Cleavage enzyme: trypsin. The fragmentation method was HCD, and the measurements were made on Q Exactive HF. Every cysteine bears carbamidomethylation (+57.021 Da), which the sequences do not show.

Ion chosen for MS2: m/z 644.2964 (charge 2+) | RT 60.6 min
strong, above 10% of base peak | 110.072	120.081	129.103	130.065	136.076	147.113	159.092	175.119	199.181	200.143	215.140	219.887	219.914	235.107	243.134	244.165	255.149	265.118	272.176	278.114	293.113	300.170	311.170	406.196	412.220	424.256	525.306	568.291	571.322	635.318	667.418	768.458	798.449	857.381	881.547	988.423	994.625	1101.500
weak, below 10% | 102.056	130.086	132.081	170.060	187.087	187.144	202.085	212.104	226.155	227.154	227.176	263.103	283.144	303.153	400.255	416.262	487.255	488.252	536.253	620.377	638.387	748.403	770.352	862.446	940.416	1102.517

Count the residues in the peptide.
Residues: 10.

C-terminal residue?
Arginine [R].

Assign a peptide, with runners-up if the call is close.
WLMSSDYMVR
Probability correct: 99%

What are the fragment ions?
175.119 [y1]; 568.291 [y4]; 770.352 [y6]; 857.381 [y7]; 988.423 [y8]; 1101.500 [y9]; 300.170 [b2]; 272.176 [a2]; 136.076 [immonium Y]; 159.092 [immonium W]
Probably mixed in: YELLTPNVIPK, charge 2, m/z 643.87; its peaks: 147.113 [y1]; 244.165 [y2]; 293.113 [b2]; 406.196 [b3]; 667.418 [y6]; 768.458 [y7]; 881.547 [y8]; 994.625 [y9]